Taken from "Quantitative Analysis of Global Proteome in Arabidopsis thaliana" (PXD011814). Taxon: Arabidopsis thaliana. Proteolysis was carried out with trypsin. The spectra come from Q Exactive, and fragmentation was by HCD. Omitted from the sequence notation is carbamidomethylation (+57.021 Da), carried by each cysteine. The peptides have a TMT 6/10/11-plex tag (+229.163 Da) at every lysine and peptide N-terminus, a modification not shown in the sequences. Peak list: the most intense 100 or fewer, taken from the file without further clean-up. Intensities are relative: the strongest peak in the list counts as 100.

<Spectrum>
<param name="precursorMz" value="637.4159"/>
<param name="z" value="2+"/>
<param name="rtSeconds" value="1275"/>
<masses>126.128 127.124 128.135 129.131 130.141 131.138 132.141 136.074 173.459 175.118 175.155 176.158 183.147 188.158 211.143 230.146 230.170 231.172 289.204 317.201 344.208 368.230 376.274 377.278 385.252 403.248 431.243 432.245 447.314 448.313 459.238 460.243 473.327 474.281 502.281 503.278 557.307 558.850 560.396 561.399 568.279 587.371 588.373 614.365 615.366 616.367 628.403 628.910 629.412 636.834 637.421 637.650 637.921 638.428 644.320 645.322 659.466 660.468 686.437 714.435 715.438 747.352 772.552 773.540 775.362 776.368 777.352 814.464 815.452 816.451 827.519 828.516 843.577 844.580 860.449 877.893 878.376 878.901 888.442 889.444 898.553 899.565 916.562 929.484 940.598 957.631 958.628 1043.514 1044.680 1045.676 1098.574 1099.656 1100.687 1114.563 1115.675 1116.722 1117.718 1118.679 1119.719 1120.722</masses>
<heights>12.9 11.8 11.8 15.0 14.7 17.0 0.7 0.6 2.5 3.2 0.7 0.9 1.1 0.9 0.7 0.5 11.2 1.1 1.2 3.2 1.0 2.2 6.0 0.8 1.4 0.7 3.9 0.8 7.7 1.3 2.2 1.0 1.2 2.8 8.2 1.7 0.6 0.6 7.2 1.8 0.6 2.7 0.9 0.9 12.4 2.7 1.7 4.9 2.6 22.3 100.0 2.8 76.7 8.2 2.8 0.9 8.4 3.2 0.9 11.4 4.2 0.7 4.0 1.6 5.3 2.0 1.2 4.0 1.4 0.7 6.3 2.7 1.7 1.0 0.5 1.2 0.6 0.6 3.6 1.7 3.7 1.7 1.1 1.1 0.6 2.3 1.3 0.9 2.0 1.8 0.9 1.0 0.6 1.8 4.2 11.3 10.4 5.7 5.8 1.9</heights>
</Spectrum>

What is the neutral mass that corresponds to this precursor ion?
By the relation M = (m/z − 1.00728) × 2, M is 1272.817 Da.

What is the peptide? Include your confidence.
* SNAIVIAK, secure, 99%

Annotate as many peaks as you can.
376.274 = y1, 447.314 = y2, 560.396 = y3, 659.466 = y4, 772.552 = y5, 843.577 = y6, 957.631 = y7, 317.201 = b1, 431.243 = b2, 502.281 = b3, 615.366 = b4, 714.435 = b5, 827.519 = b6, 898.553 = b7, 940.598 = y7-NH3, 289.204 = a1, 403.248 = a2, 474.281 = a3, 587.371 = a4, 686.437 = a5, 628.403 = p-H2O++, 628.910 = p-NH3++, 230.170 = tag ion, 126.128 = reporter, 127.124 = reporter, 128.135 = reporter, 129.131 = reporter, 130.141 = reporter, 131.138 = reporter, 132.141 = reporter iso1, 231.172 = tag ion iso1, 377.278 = y1 iso1, 432.245 = b2 iso1, 448.313 = y2 iso1, 561.399 = y3 iso1, 588.373 = a4 iso1, 616.367 = b4 iso1, 629.412 = p-NH3++ iso1, 660.468 = y4 iso1, 715.438 = b5 iso1, 828.516 = b6 iso1, 844.580 = y6 iso1, 958.628 = y7 iso1
Probably co-isolated: NDGGAMIPIR, 2+, precursor 636.85. Ions: 175.118 = y1, 385.252 = y3, 459.238 = b2, 644.320 = b5, 775.362 = b6, 814.464 = y8, 888.442 = b7, 929.484 = y9, 1098.574 = b9